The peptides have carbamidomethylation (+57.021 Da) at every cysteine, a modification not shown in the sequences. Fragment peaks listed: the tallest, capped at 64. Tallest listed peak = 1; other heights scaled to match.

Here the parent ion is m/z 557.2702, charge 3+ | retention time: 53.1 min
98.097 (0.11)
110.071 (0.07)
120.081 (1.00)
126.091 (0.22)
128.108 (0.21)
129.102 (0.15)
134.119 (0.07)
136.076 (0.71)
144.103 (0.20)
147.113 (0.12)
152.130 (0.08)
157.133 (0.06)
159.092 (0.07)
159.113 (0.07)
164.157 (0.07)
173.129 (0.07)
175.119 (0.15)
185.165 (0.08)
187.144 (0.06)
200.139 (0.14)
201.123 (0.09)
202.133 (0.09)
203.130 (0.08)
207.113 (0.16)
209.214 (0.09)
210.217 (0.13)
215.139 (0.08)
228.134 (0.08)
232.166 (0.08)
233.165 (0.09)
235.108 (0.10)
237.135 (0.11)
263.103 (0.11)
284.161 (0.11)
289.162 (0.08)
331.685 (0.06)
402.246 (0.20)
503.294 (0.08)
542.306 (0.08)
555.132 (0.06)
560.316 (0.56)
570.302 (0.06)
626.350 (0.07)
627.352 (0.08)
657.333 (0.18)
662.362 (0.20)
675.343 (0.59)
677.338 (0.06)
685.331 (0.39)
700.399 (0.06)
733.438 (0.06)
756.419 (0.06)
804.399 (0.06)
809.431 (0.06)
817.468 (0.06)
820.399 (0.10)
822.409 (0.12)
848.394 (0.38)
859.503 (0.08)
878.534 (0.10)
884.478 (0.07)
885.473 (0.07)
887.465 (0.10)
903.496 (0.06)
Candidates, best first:
1) VHYGLDYFDGTLNR, probability 0.60
2) VHYGLDYFDASINR, probability 0.35
Measured neutral mass: 1668.789 Da
Assignments, taking the likeliest candidate: 110.071 -> immonium H, 120.081 -> immonium F, 136.076 -> immonium Y, 175.119 -> y1, 187.144 -> int(TL-CO), 200.139 -> int(LN-CO), 215.139 -> int(TL), 228.134 -> int(LN), 235.108 -> int(FD-CO), 237.135 -> b2, 263.103 -> int(FD), 289.162 -> y2, 402.246 -> y3, 503.294 -> y4, 542.306 -> y5-H2O, 560.316 -> y5, 570.302 -> b5, 657.333 -> y6-H2O, 675.343 -> y6, 685.331 -> b6, 804.399 -> y7-H2O, 820.399 -> a7, 822.409 -> y7, 848.394 -> b7

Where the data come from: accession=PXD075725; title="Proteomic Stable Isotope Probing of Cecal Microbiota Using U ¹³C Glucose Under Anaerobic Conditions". Recorded for this sample: organism: mouse cecal microbiota; treatment: 100% U-13C glucose labelling; medium: deoxygenated M9 medium with 0.3 g/L sodium thioglycolate; setting: anaerobic incubation. enzyme=trypsin. Recorded with HCD fragmentation (instrument: Orbitrap Fusion Lumos).